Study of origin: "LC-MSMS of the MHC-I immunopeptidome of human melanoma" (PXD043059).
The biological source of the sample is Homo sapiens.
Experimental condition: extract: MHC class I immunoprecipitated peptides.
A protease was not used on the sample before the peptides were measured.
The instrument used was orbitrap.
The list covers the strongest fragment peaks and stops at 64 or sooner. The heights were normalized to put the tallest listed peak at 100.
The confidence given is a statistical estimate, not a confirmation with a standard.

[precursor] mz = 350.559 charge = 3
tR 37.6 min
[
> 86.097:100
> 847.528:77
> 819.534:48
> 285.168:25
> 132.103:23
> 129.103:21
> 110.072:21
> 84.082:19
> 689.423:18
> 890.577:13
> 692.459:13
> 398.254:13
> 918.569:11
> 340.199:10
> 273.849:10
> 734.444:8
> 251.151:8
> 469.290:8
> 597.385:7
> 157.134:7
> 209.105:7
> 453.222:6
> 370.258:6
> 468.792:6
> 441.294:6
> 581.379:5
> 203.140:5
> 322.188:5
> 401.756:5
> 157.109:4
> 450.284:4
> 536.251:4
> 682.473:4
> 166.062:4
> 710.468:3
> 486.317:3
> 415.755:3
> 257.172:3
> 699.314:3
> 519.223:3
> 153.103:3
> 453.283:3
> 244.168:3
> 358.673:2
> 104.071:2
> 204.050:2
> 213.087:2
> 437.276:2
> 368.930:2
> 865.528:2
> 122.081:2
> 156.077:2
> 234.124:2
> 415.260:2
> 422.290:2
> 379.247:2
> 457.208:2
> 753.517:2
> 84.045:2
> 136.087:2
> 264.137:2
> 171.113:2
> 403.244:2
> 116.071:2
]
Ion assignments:
ion	m/z
y1 +I	132.103
y2 +A	203.140
y3 +H	340.199
y4 +I	453.283
y5 +K	581.379
b2 +RQ	285.168
b3 +L	398.254
b4 +A	469.290
b5 +K	597.385
b6 +I	710.468
b7 +H	847.528
b8 +A	918.569
y3-H2O	322.188
b6-H2O	692.459
b7-H2O²⁺	415.260
b7-NH3²⁺	415.755
a2	257.172
a3	370.258
a4	441.294
a6	682.473
a7	819.534
a8	890.577
int. HA	209.105
int. IH	251.151
int. KIH	379.247
int. AKIH	450.284
Q-NH3 immonium	84.045
K-NH3 immonium	84.082
L/I immonium	86.097
H immonium	110.072
Leading candidate: RQLAKIHAI
Confidence in the match: very high
Cleavages seen: 7 of 8; Source protein: Ethanolamine kinase 1 (ETNK1, Q9HBU6); Residues: 232-240; Organism: Homo sapiens; Precursor neutral mass: 1048.655 Da